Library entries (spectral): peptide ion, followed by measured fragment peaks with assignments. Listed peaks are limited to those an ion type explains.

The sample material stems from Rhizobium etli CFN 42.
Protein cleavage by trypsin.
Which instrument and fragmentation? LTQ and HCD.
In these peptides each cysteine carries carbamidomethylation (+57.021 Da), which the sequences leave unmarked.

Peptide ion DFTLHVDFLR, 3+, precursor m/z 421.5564
mz=110.072 | y=34.6 | ion=imm(H); mz=120.081 | y=44.3 | ion=imm(F); mz=158.093 | y=2.5 | ion=y1-NH3
mz=175.119 | y=18.0 | ion=y1; mz=187.144 | y=27.1 | ion=int. TL-CO; mz=197.129 | y=2.3 | ion=int. TL-H2O
mz=209.140 | y=13.6 | ion=int. HV-CO; mz=215.140 | y=3.1 | ion=int. TL; mz=223.156 | y=3.7 | ion=int. LH-CO
mz=235.108 | y=100.0 | ion=a2; mz=237.135 | y=10.9 | ion=int. HV; mz=245.093 | y=1.7 | ion=b2-H2O
mz=251.151 | y=11.8 | ion=int. LH; mz=263.103 | y=6.4 | ion=b2; mz=271.177 | y=2.1 | ion=y2-NH3
mz=288.203 | y=6.0 | ion=y2; mz=334.188 | y=4.2 | ion=int. TLH-H2O; mz=350.220 | y=2.0 | ion=int. LHV
mz=352.163 | y=3.2 | ion=int. HVD; mz=352.198 | y=16.8 | ion=int. TLH; mz=362.171 | y=2.0 | ion=int. VDF
mz=393.717 | y=77.0 | ion=y6^2; mz=435.272 | y=31.3 | ion=y3; mz=450.259 | y=14.0 | ion=y7^2
mz=491.778 | y=2.9 | ion=y8-H2O^2; mz=500.783 | y=10.0 | ion=y8^2; mz=550.299 | y=50.4 | ion=y4
mz=565.314 | y=2.3 | ion=y9-H2O^2; mz=649.368 | y=61.5 | ion=y5; mz=786.427 | y=36.1 | ion=y6
mz=899.511 | y=2.1 | ion=y7
Conf.: confident